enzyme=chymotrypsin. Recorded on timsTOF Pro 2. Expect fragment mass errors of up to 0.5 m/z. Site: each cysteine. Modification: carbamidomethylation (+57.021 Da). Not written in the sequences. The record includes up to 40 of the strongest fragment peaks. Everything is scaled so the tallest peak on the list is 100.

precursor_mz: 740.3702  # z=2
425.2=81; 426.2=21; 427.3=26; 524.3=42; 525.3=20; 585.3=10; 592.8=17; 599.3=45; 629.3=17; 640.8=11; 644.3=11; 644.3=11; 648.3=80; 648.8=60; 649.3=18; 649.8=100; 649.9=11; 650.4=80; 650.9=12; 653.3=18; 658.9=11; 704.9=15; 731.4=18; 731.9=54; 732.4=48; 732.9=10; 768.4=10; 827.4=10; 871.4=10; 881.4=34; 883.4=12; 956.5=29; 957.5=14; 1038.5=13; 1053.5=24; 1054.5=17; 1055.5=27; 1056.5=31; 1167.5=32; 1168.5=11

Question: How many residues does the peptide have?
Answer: 13 residues long.

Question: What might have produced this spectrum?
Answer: ALKNGDLDEVKDY (secure)

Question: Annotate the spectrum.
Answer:
425.2	y3
426.2	y3 isotope
427.3	b4
524.3	y4
525.3	y4 isotope
599.3	b6
648.3	y11++
649.8	b12++
653.3	y5
704.9	y12++
731.4	p-H2O++
768.4	y6
827.4	b8
881.4	y7
956.5	b9
957.5	b9 isotope
1038.5	b10-NH3
1053.5	y9
1054.5	y9 isotope
1055.5	b10
1167.5	y10
1168.5	y10 isotope

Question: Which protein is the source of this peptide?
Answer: Myotrophin (MTPN, P58546), residues 9 to 21.

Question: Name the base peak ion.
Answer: At m/z 649.8: b12++, corresponding to the first 12 residues (ALKNGDLDEVKD), charge 2+.

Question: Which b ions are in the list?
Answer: b4, b6, b8, b9, b10 and b12.